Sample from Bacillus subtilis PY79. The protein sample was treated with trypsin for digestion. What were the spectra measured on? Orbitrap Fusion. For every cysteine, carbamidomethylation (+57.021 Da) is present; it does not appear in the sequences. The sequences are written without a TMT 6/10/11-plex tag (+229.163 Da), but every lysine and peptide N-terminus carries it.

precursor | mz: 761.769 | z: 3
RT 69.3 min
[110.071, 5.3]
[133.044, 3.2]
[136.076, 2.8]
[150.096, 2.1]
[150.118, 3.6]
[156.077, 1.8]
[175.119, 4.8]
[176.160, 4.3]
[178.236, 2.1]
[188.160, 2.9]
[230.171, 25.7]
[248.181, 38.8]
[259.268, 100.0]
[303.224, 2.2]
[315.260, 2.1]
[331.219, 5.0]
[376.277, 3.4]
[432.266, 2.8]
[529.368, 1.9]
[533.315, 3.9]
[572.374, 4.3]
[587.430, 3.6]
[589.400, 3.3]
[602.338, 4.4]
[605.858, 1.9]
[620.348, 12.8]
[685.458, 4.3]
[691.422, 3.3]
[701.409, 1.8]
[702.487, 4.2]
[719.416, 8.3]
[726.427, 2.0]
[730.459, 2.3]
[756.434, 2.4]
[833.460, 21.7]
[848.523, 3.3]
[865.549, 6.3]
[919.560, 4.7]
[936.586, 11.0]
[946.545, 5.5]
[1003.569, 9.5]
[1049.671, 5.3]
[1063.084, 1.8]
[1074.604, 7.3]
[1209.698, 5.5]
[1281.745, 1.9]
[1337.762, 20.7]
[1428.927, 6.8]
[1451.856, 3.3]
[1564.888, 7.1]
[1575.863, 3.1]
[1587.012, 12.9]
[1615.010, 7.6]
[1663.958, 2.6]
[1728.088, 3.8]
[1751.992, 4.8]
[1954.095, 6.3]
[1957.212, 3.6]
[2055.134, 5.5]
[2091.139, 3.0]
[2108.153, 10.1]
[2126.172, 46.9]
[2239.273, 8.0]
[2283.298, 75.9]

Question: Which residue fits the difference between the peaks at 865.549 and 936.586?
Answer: Spacing 71.037 -> alanine (A), residue mass 71.037.

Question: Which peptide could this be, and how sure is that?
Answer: {"TTTSVNLGACLAYIGKR": "99%"}

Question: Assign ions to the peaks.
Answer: {"parent": 2283.298, "cleaved tag": 230.171, "b6": 833.460, "y10": 1337.762, "b4": 620.348, "y6": 936.586, "b8": 1003.569, "b5": 719.416, "b9": 1074.604, "y12": 1564.888, "y5": 865.549, "y8": 1209.698, "b7": 946.545, "y7": 1049.671, "b1": 331.219, "y1": 175.119, "y6-17": 919.560, "b4-18": 602.338, "y3-17": 572.374, "y4-17": 685.458, "y4": 702.487, "b3": 533.315, "a5": 691.422, "y3": 589.400, "y5-17": 848.523, "immonium C(cam)": 133.044, "b2": 432.266, "immonium Y": 136.076, "y13": 1663.958, "a1": 303.224, "b5-18": 701.409}